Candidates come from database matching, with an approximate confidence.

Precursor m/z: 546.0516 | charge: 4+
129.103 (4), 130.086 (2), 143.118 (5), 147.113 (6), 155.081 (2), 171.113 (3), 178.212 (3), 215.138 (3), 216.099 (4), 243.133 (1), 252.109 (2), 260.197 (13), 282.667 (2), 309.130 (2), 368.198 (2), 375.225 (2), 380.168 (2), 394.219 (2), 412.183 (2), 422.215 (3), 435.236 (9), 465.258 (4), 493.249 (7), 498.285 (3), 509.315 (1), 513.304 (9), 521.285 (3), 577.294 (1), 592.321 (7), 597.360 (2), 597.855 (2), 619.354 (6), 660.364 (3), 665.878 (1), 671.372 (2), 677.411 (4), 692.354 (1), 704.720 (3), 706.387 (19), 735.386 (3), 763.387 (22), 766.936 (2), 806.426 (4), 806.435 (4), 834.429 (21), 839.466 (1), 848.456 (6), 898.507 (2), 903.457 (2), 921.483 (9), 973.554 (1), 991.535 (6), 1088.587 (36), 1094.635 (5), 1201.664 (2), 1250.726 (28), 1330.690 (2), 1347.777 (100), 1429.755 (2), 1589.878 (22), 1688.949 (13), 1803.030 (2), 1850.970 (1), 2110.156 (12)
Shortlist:
1) AGGGHLVGGGAPGVVRPAPAQDIK, 0.99
Formula: C95H157N31O28 | Precursor mass error: -1.9 ppm | Share of listed intensity explained: 64% | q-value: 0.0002 | From protein: Kinesin-like protein (LOC113504608, A0A7E5WR31) | Residues: 931-954 | Protein's organism: Trichoplusia ni | Measured neutral mass: 2180.177 Da | Order not fixed by the main ion series: G2-H5, P17-A18, P19-Q21
Marked peaks:
129.103 y1-H2O
130.086 y1-NH3
147.113 y1
155.081 int PG
252.109 int GGH
260.197 y2
309.130 int GGGH
375.225 y3
380.168 b5
412.183 int PAQD
465.258 a6
493.249 b6
498.285 y9^2
592.321 b7
597.360 y11^2
665.878 y13-NH3^2
671.372 y6
735.386 a10
763.387 b10
766.936 y16^2
806.426 a11
834.429 b11
839.466 y8
1094.635 y10
1250.726 y12
1347.777 y13
1589.878 y17
1688.949 y18
2110.156 y23

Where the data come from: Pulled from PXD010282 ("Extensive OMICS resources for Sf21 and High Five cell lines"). The study's record names Spodoptera frugiperda and Trichoplusia ni. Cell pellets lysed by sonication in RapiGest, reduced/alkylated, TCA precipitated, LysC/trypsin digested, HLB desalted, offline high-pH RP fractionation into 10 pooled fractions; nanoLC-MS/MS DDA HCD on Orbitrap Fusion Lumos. Conditions of this sample: strain: High Five; material: cells; extract: tryptic peptides, high pH reversed-phase prefractionated; method: MaxQuant Andromeda peak list, HCD FTMS. Protease: trypsin. Fragment m/z values are singly charged equivalents where a charge could be assigned, and as recorded otherwise.